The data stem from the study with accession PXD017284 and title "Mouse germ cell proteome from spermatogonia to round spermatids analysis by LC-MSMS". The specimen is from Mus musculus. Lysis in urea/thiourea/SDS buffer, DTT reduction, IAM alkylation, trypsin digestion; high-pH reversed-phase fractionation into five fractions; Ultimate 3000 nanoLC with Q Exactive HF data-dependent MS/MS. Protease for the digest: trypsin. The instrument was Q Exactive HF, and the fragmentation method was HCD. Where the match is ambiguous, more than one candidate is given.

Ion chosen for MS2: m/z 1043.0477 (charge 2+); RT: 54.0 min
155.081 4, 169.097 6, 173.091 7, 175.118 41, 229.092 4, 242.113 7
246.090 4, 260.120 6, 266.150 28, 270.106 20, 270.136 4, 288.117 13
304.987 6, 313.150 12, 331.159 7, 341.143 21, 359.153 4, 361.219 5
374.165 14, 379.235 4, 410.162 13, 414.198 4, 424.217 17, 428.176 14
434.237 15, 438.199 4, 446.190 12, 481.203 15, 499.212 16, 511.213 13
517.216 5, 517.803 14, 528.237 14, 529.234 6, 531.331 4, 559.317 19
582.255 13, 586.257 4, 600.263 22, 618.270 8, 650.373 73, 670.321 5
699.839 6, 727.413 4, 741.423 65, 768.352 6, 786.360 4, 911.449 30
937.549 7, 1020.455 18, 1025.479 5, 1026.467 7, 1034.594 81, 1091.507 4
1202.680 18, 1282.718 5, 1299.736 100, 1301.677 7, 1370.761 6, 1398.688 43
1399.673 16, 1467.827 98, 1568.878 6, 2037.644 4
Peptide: DATASATPAPPAPPVPPVSSVR, probability 0.99
Calculated monoisotopic mass: 2084.0902 Da
From protein: Junction-mediating and regulatory protein (Jmy, A0A0R4J0V4)
Protein positions: 151-172
Organism: Mus musculus
Measured neutral mass: 2084.081 Da
What each peak is:
155.081  internal AT-H2O
169.097  internal PA
173.091  internal AT
175.118  y1
260.120  a3
266.150  internal PAP
270.106  b3-H2O
288.117  b3
331.159  a4
341.143  b4-H2O
359.153  b4
361.219  y3
428.176  b5-H2O
434.237  internal PAPPA
446.190  b5
499.212  b6-H2O
517.216  b6
600.263  b7-H2O
618.270  b7
650.373  y13²⁺
741.423  y7
768.352  b9-H2O
786.360  b9
937.549  y9
1034.594  y10
1202.680  y12
1282.718  y13-NH3
1299.736  y13
1370.761  y14
1467.827  y15
1568.878  y16